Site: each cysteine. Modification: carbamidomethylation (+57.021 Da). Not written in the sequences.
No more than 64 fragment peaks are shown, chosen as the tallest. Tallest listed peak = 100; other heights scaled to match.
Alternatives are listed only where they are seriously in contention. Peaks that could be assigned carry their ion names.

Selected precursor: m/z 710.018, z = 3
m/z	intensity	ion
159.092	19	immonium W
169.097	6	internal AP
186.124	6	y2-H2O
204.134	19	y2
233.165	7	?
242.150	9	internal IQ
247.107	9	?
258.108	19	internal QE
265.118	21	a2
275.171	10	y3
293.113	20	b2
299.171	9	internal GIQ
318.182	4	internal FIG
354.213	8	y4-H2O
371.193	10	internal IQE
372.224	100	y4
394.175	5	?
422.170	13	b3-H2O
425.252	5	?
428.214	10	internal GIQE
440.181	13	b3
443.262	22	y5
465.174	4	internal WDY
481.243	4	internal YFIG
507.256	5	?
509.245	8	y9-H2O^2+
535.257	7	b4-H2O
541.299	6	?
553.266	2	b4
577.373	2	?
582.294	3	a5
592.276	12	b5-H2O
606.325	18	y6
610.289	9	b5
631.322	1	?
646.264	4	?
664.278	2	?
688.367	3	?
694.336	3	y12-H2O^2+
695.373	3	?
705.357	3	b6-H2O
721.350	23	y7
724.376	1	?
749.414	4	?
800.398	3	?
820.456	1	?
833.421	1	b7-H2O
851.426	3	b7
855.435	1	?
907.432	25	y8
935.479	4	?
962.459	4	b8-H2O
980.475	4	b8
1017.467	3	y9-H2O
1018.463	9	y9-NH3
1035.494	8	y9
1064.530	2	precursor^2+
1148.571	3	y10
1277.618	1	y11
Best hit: EYFIGIQEIQWDYAPAGK
Probability correct: 99%
Modified residues: none; Theoretical neutral mass: 2127.0313 Da; Cleavages seen: 14 of 17; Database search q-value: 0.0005; Order not shown by the fragments: E1-Y2, I6-Q7, G17-K18

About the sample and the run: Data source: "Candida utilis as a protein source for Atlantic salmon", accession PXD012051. Sample: Salmo salar. Experimental condition: material: blood plasma. The proteins were cleaved with trypsin. Note that the instrument was Q Exactive.